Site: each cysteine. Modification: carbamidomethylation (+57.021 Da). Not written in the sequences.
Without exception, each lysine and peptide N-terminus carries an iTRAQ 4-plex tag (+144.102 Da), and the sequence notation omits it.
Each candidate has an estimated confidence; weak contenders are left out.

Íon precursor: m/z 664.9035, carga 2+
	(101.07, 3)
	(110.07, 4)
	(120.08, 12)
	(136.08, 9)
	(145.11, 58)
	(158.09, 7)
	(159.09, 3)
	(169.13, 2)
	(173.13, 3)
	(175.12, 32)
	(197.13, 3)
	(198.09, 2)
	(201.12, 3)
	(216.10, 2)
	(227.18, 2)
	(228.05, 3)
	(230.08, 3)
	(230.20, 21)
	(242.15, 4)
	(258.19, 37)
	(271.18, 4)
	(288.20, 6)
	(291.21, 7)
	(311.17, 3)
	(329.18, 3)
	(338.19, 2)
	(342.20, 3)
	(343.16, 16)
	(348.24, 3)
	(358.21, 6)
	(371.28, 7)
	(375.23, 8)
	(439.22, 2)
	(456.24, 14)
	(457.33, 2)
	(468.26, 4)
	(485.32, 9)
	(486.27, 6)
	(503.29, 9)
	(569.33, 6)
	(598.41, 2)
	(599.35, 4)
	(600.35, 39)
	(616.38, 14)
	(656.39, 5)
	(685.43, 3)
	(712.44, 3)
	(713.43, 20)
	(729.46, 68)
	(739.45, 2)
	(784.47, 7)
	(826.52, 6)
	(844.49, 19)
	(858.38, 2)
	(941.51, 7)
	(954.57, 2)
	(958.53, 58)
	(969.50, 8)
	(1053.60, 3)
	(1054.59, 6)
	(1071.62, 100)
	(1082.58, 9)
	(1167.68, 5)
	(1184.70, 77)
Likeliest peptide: IINDLLQSLR
Estimated probability: 99%
Runners-up: none in contention
Elemental formula: C56[13C]3H105N16[15N]O17; Theoretical neutral mass: 1327.7945 Da; Error: -1.6 ppm; Bond coverage: 9 of 9; Source protein: Far upstream element-binding protein 2 (Khsrp, Q3U0V1); Position in protein: 386-395; Measured neutral mass: 1327.792 Da; Residues whose order the peaks leave open: none
Fragment matches: {"101.07": "imm Q", "145.11": "whole tag", "158.09": "y1-NH3", "173.13": "int SL-CO", "175.12": "y1", "198.09": "int QS-H2O", "201.12": "int SL", "216.10": "int QS", "227.18": "int LL", "230.08": "int ND", "230.20": "a1", "242.15": "int LQ", "258.19": "b1", "271.18": "y2-NH3", "288.20": "y2", "311.17": "int LQS-H2O", "329.18": "int LQS", "342.20": "int DLL", "343.16": "int IND", "358.21": "y3-NH3", "371.28": "b2", "375.23": "y3", "456.24": "int INDL", "457.33": "a3", "485.32": "b3", "486.27": "y4-NH3", "503.29": "y4", "599.35": "y5-NH3", "600.35": "b4", "616.38": "y5", "656.39": "parent-NH3^2", "685.43": "a5", "712.44": "y6-NH3", "713.43": "b5", "729.46": "y6", "826.52": "b6", "844.49": "y7", "941.51": "y8-NH3", "954.57": "b7", "958.53": "y8", "1053.60": "y9-H2O", "1054.59": "y9-NH3", "1071.62": "y9"}

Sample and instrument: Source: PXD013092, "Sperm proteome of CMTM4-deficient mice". Sample organism: Mus musculus. Conditions of this sample: material: sperm; itraq mix: Cmtm4 knockout and wild type. The enzyme used for digestion was trypsin. The measurements were made on Q Exactive.